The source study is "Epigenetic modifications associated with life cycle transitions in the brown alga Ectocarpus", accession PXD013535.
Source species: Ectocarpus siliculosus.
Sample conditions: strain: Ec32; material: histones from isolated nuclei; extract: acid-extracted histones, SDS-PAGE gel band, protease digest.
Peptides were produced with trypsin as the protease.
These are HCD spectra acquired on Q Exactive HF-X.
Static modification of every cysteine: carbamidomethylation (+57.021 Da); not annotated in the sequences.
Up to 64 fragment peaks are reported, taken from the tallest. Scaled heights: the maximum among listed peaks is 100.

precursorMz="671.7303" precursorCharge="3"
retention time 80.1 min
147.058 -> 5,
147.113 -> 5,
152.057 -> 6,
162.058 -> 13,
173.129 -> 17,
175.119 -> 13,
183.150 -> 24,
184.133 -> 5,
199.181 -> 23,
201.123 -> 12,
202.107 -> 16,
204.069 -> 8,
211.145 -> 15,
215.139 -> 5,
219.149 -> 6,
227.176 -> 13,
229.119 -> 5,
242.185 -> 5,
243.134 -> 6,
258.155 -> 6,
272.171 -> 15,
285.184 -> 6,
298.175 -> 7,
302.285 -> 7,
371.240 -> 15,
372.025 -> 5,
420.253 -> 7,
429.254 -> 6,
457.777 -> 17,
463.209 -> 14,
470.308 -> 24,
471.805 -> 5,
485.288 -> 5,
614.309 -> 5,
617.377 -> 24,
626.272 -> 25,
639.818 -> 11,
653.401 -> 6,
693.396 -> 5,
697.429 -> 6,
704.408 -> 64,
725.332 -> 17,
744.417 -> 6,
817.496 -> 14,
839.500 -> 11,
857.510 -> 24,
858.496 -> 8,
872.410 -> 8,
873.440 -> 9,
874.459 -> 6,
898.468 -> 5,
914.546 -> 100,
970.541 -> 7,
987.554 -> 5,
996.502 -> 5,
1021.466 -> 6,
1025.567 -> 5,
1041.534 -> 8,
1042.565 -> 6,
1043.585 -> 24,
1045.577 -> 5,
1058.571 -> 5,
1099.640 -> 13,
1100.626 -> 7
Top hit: LLKLTSNSIEPLSFVVPR
Match confidence: near certain
Modified residues: none; Precursor error: +1.0 ppm; Explained intensity: 64%; Source protein: Coronin (Esi_0099_0034, D8LU94); Taxon: Ectocarpus siliculosus; Observed mass: 2012.169 Da; Order not fixed by the main ion series: K3-S8
Ions assigned:
147.058 -> 5 ?,
147.113 -> 5 ?,
152.057 -> 6 ?,
162.058 -> 13 ?,
173.129 -> 17 SI-CO internal,
175.119 -> 13 y1,
183.150 -> 24 PL-CO internal,
184.133 -> 5 ?,
199.181 -> 23 a2,
201.123 -> 12 SI internal,
202.107 -> 16 ?,
204.069 -> 8 ?,
211.145 -> 15 PL internal,
215.139 -> 5 LT internal,
219.149 -> 6 ?,
227.176 -> 13 b2,
229.119 -> 5 ?,
242.185 -> 5 LK internal,
243.134 -> 6 IE internal,
258.155 -> 6 ?,
272.171 -> 15 y2,
285.184 -> 6 ?,
298.175 -> 7 PLS internal,
302.285 -> 7 ?,
371.240 -> 15 y3,
372.025 -> 5 ?,
420.253 -> 7 b8-H2O^2,
429.254 -> 6 b8^2,
457.777 -> 17 y8^2,
463.209 -> 14 ?,
470.308 -> 24 y4,
471.805 -> 5 ?,
485.288 -> 5 ?,
614.309 -> 5 ?,
617.377 -> 24 y5,
626.272 -> 25 ?,
639.818 -> 11 ?,
653.401 -> 6 ?,
693.396 -> 5 ?,
697.429 -> 6 ?,
704.408 -> 64 y6,
725.332 -> 17 ?,
744.417 -> 6 ?,
817.496 -> 14 y7,
839.500 -> 11 b8-H2O,
857.510 -> 24 b8,
858.496 -> 8 ?,
872.410 -> 8 ?,
873.440 -> 9 ?,
874.459 -> 6 ?,
898.468 -> 5 ?,
914.546 -> 100 y8,
970.541 -> 7 ?,
987.554 -> 5 ?,
996.502 -> 5 ?,
1021.466 -> 6 ?,
1025.567 -> 5 y9-H2O,
1041.534 -> 8 ?,
1042.565 -> 6 ?,
1043.585 -> 24 y9,
1045.577 -> 5 ?,
1058.571 -> 5 ?,
1099.640 -> 13 b10,
1100.626 -> 7 ?